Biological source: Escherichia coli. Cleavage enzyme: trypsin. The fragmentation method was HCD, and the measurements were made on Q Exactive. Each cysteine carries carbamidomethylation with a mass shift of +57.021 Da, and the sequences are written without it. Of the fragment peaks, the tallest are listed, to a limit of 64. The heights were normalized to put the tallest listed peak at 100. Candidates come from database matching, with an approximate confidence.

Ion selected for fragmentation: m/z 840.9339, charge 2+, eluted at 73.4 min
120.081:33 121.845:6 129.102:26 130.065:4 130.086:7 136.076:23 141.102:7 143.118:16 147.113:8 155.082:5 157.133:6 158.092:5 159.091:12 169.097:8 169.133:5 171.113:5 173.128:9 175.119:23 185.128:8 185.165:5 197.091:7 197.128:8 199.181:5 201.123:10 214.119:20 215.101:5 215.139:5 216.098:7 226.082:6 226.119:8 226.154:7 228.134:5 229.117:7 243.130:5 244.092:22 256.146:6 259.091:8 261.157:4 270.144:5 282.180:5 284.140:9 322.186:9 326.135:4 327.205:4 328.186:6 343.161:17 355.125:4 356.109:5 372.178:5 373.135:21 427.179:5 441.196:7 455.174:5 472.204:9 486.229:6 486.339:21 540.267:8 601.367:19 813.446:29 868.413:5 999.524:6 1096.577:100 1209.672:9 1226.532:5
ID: VNEELPWPDDLVVR, near certain
Share of listed intensity explained: 60% | Cleavages seen: 9 of 13 | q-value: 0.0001 | Species: Escherichia coli | Order taken from the database: V1-N2, P8-D9, L11-V13
Explained peaks: 175.119 = y1 | 486.339 = y4 | 601.367 = y5 | 813.446 = y7 | 999.524 = y8 | 1096.577 = y9 | 1209.672 = y10 | 214.119 = b2 | 343.161 = b3 | 472.204 = b4 | 868.413 = b7 | 158.092 = y1-NH3 | 197.091 = b2-NH3 | 326.135 = b3-NH3 | 455.174 = b4-NH3 | 201.123 = int DL-CO | 216.098 = int NE-CO | 226.082 = int NE-H2O | 229.117 = int DL | 244.092 = int NE | 256.146 = int PW-CO | 259.091 = int EE | 284.140 = int PW | 328.186 = int DLV | 355.125 = int NEE-H2O | 372.178 = int EEL | 373.135 = int NEE | 441.196 = int PDDL | 540.267 = int PDDLV | 159.091 = immonium W